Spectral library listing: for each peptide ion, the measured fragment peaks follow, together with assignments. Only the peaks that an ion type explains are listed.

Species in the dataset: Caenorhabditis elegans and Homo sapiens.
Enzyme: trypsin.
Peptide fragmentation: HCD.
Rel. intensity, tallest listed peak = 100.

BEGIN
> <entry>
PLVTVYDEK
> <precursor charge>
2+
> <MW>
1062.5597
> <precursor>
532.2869
#1 129.102=21 y1-H2O
#2 136.076=15 imm(Y)
#3 147.113=13 y1
#4 183.149=100 a2
#5 201.123=14 internal VT
#6 211.144=74 b2
#7 258.145=29 y2-H2O
#8 276.156=25 y2
#9 391.183=19 y3
#10 554.245=26 y4
#11 653.313=13 y5
#12 754.361=24 y6
#13 853.428=28 y7
#14 966.509=13 y8
END
Confidence: 99%